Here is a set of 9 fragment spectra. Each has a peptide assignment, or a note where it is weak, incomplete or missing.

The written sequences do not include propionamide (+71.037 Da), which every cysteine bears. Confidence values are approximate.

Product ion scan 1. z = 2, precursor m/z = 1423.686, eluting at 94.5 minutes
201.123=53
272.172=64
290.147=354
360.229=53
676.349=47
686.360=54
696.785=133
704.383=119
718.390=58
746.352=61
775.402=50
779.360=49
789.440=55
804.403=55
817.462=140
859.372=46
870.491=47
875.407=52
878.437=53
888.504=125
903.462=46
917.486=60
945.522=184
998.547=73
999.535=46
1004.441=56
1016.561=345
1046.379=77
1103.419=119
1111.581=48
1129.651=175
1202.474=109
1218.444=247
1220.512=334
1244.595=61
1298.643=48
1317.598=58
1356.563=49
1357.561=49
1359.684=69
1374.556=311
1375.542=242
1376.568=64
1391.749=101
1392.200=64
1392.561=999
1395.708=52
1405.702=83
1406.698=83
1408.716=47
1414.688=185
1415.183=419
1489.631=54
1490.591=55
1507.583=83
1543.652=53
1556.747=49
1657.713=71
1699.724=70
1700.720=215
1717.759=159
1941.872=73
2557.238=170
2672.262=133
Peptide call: VIFWSALAGAIPLN[Deamidated]GDSEEEANRDDR, 0.99
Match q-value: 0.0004
Labelled peaks:
290.147: y2
746.352: y6
875.407: y7
1004.441: y8
1220.512: y10
1392.561: y12
1507.583: y13
1717.759: y15
859.372: y15++
1317.598: y24++
360.229: b3
704.383: b6
817.462: b7
888.504: b8
945.522: b9
1016.561: b10
1129.651: b11
2557.238: b24
2672.262: b25
1374.556: y12-H2O
1375.542: y12-NH3
1490.591: y13-NH3
1699.724: y15-H2O
1700.720: y15-NH3
1941.872: y18-NH3
686.360: b6-H2O
870.491: b8-H2O
998.547: b10-H2O
1414.688: prec-H2O++
1415.183: prec-NH3++

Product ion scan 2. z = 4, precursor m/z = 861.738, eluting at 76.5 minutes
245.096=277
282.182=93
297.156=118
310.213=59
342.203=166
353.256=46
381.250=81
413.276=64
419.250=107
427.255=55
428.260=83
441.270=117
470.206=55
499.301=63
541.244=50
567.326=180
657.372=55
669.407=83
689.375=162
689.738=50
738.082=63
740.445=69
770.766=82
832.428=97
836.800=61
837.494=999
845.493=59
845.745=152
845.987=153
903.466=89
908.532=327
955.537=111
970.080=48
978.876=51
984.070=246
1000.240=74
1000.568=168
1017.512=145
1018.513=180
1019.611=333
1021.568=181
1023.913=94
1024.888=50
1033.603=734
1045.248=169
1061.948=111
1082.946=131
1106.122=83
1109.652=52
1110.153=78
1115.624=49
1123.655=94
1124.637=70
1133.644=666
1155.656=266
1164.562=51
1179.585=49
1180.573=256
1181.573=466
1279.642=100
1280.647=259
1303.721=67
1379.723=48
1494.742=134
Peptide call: no confident match

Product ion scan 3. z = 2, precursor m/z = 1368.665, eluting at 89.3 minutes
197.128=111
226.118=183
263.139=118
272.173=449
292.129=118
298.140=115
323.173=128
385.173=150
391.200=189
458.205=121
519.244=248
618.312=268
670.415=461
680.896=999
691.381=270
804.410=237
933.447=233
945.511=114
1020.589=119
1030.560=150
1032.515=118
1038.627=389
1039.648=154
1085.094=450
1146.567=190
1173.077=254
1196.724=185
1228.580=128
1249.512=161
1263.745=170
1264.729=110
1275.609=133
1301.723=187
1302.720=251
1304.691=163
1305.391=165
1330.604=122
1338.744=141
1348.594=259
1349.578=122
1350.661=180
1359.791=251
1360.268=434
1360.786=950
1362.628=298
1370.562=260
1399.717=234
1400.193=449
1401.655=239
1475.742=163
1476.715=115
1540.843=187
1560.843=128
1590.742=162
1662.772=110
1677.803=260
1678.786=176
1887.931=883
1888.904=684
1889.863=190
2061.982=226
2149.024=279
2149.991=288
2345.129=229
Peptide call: VYQPVSCPLSDLSENVESVVNEEK isolated at M+1, 0.99
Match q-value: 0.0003
Labelled peaks:
519.244: y4
618.312: y5
804.410: y7
933.447: y8
1032.515: y9
1146.567: y10
1275.609: y11
1362.628: y12
1475.742: y13
1590.742: y14
1677.803: y15
1887.931: y17
2061.982: y18
2149.024: y19
2345.129: y21
1173.077: y21++
263.139: b2
391.200: b3
1228.580: y22-NH3++
458.205: internal PVSC

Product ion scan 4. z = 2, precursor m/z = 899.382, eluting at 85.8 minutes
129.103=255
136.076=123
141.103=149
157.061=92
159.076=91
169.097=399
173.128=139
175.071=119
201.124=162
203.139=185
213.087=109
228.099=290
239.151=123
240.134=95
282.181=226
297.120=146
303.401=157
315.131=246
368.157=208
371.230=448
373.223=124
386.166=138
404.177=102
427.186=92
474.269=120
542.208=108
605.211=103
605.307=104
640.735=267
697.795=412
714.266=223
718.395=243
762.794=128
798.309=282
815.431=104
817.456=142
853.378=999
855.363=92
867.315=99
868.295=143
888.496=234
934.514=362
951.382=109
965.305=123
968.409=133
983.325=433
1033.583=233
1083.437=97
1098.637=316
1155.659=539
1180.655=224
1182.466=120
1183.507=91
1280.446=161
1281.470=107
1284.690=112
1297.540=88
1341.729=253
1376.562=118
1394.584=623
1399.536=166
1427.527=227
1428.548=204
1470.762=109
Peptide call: SSASAPDVDDPEAFPALA + a calcium ion in place of two protons (+37.947 Da) (site open), 0.90
Labelled peaks:
203.139: y2
371.230: y4
815.431: y8
1083.437: y10
1297.540: y12
1394.584: y13
175.071: b2
404.177: b5
868.295: b9
983.325: b10
1280.446: b13
1427.527: b14
1376.562: y13-H2O
157.061: b2-H2O
228.099: b3-H2O
315.131: b4-H2O
386.166: b5-H2O
965.305: b10-H2O
1399.536: a14
282.181: internal PAL

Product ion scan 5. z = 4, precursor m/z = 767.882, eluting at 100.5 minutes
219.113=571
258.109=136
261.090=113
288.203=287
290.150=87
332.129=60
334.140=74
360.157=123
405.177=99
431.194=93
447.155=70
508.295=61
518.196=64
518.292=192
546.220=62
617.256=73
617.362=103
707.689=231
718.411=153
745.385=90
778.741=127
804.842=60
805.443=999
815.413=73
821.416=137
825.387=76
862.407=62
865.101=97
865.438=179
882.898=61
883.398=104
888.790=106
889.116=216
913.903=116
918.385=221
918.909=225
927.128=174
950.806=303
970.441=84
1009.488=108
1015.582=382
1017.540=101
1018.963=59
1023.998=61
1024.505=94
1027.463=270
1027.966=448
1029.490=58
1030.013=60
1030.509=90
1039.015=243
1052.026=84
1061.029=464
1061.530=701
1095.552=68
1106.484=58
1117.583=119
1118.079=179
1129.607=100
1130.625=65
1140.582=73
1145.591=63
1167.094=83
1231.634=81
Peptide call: AFADAMEVIPSTLAENAGLNPISTVTELR with a potassium ion in place of a proton (+37.956 Da) (unlocalised), 0.90
Labelled peaks:
288.203: y2
518.292: y4
617.362: y5
718.411: y6
805.443: y7
1015.582: y9
508.295: y9++
1061.029: y20++
1117.583: y21++
1231.634: y23++
219.113: b2
290.150: b3
405.177: b4
1052.026: y20-H2O++
258.109: internal ADA
332.129: internal AME
334.140: internal FAD
360.157: internal MEV
431.194: internal AMEV
447.155: internal DAME
1061.530: y20++ 13C
1118.079: y21++ 13C

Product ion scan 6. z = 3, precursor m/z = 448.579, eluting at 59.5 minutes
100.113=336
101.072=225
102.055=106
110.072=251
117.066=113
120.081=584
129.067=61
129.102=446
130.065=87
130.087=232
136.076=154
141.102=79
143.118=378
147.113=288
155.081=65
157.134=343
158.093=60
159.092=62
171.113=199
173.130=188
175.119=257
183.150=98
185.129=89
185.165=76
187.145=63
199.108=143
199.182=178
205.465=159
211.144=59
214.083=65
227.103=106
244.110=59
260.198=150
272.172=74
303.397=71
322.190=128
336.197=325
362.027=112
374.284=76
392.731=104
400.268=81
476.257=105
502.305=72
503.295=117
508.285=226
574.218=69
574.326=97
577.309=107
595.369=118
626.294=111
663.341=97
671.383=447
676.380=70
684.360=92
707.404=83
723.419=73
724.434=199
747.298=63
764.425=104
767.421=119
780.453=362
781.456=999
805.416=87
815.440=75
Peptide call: TPEPLEEFPKR isolated at M+1, 0.70
Labelled peaks:
175.119: y1
400.268: y3
676.380: y5
805.416: y6
508.285: y8++
199.108: b2
158.093: y1-NH3
171.113: a2
102.055: imm. E
120.081: imm. F

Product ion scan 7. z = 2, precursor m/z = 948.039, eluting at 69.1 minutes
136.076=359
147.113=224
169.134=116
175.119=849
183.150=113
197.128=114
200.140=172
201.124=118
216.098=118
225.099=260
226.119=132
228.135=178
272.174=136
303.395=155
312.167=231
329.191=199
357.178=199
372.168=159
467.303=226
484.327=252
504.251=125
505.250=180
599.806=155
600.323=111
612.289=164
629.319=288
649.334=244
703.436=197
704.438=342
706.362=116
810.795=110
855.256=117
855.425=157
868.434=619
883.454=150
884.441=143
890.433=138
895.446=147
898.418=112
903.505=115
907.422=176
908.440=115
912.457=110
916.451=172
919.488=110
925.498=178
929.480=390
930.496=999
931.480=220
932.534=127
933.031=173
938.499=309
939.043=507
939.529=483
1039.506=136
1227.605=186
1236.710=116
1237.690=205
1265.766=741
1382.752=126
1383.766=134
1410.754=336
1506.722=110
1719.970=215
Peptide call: SHFTRPAGVSSAVIPVLR isolated at M+1, 0.85
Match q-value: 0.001
Labelled peaks:
175.119: y1
484.327: y4
1265.766: y13
225.099: b2
372.168: b3
629.319: b5
599.806: b12++
649.334: b13++
1410.754: b14
1719.970: b17
467.303: y4-NH3
612.289: b5-NH3
1382.752: a14
226.119: internal PAG
228.135: internal AGV
1383.766: a14 13C

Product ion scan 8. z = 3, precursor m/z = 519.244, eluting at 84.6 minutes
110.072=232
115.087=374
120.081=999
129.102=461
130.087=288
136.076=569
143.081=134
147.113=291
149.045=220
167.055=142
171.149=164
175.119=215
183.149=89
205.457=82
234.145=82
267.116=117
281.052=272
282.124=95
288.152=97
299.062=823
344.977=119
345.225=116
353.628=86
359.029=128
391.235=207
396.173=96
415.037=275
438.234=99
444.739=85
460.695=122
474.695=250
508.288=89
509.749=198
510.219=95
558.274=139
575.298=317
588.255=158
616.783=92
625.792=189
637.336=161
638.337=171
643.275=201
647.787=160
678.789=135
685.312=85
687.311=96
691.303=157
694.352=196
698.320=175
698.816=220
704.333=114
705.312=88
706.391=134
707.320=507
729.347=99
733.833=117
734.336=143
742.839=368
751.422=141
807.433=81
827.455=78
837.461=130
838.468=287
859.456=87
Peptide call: AAYTFNIEAVGFSK, carrying a calcium ion in place of two protons (+37.947 Da) at an undetermined site, 0.40
Labelled peaks:
147.113: y1
234.145: y2
438.234: y4
625.792: y11++
707.320: y12++
742.839: y13++
143.081: b2
129.102: y1-H2O
130.087: y1-NH3
616.783: y11-H2O++
698.320: y12-H2O++
733.833: y13-H2O++
115.087: a2
120.081: imm. F
136.076: imm. Y
698.816: y12-H2O++ 13C
734.336: y13-H2O++ 13C

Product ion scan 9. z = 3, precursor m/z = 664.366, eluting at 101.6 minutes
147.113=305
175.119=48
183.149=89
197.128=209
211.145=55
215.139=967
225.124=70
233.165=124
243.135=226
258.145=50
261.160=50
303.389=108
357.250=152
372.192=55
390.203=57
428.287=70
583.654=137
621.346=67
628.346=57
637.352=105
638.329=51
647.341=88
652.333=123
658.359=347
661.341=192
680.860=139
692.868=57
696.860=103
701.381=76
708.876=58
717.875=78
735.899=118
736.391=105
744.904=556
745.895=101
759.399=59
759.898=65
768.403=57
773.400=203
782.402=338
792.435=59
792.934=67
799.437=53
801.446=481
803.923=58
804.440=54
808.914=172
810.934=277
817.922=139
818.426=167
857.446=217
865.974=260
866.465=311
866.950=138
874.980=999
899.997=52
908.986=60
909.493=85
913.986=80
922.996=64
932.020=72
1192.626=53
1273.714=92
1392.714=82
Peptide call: EIFLSQPILLELEAPLK + a calcium ion in place of two protons (+37.947 Da) (site open), 0.90
Labelled peaks:
147.113: y1
357.250: y3
428.287: y4
1273.714: y11
637.352: y11++
701.381: y12++
744.904: y13++
801.446: y14++
874.980: y15++
583.654: y15+++
621.346: y16+++
243.135: b2
390.203: b3
692.868: y12-NH3++
735.899: y13-H2O++
736.391: y13-NH3++
792.435: y14-H2O++
792.934: y14-NH3++
865.974: y15-H2O++
866.465: y15-NH3++
225.124: b2-H2O
372.192: b3-H2O
215.139: a2
658.359: prec-H2O+++
183.149: internal PI-CO
211.145: internal PI
233.165: internal IF-CO
261.160: internal IF

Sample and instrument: Derived from Homo sapiens. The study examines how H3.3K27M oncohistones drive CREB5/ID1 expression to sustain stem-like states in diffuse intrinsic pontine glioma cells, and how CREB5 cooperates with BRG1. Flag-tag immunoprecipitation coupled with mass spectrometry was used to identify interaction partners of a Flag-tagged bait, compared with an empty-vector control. Recorded for this sample: material: anti-Flag immunoprecipitate from whole-cell lysate; extract: Flag affinity pull-down, SDS-PAGE gel bands. Digestion enzyme: trypsin. MS instrument: Q Exactive HF | fragmentation: HCD.